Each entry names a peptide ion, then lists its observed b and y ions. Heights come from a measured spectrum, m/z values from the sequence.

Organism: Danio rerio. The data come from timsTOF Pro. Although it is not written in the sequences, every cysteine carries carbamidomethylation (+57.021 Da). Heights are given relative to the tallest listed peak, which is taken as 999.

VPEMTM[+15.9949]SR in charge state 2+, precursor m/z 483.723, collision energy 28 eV
<peaks>
262.151(57) y2
326.171(187) b3
409.186(138) y3
457.212(152) b4
510.234(428) y4
641.275(999) y5
770.317(964) y6
867.370(411) y7
</peaks>

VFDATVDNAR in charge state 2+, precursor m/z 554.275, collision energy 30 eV
<peaks>
247.144(438) b2
360.199(366) y3
362.171(124) b3
433.208(150) b4
475.226(881) y4
534.256(78) b5
574.294(718) y5
675.342(862) y6
746.379(999) y7
748.351(202) b7
861.406(901) y8
862.394(157) b8
1008.474(398) y9
</peaks>

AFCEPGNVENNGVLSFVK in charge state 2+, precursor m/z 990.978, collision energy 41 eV
<peaks>
219.113(253) b2
246.181(240) y2
379.143(424) b3
393.250(500) y3
480.282(664) y4
508.186(999) b4
593.366(178) y5
605.239(301) b5
662.260(308) b6
692.434(267) y6
749.456(150) y7
776.303(363) b7
863.499(178) y8
875.372(376) b8
977.541(185) y9
1004.414(150) b9
1106.584(68) y10
1205.652(75) y11
1289.521(62) b12
1473.770(212) y14
</peaks>

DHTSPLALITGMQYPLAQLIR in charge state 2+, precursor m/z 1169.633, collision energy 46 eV
<peaks>
288.203(789) y2
354.141(701) b3
529.346(929) y4
600.383(999) y5
722.347(403) b7
810.520(456) y7
835.431(350) b8
973.583(421) y8
</peaks>

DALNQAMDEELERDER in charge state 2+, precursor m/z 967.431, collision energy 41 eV
<peaks>
304.162(999) y2
414.198(711) b4
419.188(250) y3
542.257(615) b5
575.290(884) y4
613.294(768) b6
744.334(480) b7
817.416(557) y6
859.361(615) b8
946.459(403) y7
1075.501(269) y8
1321.569(192) y10
1630.701(173) b14
</peaks>

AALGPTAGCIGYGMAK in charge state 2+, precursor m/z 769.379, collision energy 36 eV
<peaks>
256.166(540) b3
313.187(297) b4
349.190(283) y3
406.212(580) y4
410.240(391) b5
511.287(580) b6
569.275(135) y5
582.325(364) b7
626.297(999) y6
639.346(526) b8
739.381(702) y7
899.411(149) y8
912.461(324) b10
956.433(837) y9
969.482(338) b11
1027.470(310) y10
1128.518(391) y11
1189.567(621) b13
1225.570(648) y12
1282.592(283) y13
1320.608(122) b14
</peaks>